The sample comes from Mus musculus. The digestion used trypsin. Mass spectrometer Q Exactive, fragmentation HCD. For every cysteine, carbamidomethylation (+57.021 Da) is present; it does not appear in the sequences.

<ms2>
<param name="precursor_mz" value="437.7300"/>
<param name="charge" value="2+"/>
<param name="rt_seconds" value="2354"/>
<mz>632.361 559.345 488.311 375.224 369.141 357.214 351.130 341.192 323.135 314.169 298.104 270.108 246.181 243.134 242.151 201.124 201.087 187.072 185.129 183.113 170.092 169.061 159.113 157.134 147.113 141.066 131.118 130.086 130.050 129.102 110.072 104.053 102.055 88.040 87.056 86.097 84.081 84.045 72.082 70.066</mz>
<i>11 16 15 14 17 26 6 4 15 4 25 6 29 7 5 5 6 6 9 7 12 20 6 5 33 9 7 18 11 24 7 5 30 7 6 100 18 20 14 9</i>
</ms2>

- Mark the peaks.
  86.097 imm L/I, 147.113 y1, 102.055 a1, 246.181 y2, 357.214 y3-H2O, 298.104 b3-H2O, 129.102 y1-H2O, 169.061 b2-H2O, 84.045 imm E-H2O, 130.086 y1-NH3, 84.081 imm K-NH3, 369.141 b4-H2O, 559.345 y5, 488.311 y4, 375.224 y3, 72.082 imm V, 185.129 internal AL, 243.134 internal LE, 201.087 internal EA, 187.072 b2, 157.134 internal AL-CO, 314.169 internal EAL

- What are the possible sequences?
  {"EGEALEVK": "confident"}